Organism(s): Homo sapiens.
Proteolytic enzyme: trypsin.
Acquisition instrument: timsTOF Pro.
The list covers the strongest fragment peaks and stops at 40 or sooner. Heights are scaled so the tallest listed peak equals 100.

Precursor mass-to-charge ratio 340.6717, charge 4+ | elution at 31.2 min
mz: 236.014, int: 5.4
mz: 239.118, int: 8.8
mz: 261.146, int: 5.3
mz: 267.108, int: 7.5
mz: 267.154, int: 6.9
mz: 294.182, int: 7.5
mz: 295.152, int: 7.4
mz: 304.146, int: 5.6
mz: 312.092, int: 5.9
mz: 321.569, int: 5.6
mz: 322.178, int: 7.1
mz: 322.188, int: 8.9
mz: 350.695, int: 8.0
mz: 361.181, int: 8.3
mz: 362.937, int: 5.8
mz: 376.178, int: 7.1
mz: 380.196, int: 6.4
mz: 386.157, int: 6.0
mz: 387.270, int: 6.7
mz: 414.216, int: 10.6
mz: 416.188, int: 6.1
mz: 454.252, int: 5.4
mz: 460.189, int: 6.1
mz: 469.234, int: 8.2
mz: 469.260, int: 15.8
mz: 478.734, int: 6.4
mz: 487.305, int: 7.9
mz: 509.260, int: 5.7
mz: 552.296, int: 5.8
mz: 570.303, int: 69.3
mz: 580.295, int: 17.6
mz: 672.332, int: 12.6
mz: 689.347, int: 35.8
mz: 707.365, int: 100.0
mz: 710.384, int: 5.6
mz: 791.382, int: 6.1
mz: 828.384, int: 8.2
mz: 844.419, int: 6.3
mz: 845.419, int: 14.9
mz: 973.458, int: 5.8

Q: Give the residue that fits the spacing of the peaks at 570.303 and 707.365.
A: The separation is 137.062, consistent with histidine (H) at residue mass 137.059.

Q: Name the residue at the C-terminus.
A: Arginine, i.e. R.

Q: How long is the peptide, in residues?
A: It contains 10 residues.

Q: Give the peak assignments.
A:
mz,ion
322.188,y2 +FR
469.260,y3 +F
570.303,y4 +T
707.365,y5 +H
844.419,y6 +H
973.458,y7 +E
552.296,y4-18
689.347,y5-18
267.108,int(EH)
380.196,int(IEH)

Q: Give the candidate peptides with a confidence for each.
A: VC[Propionamide]IEHHTFFR [99%]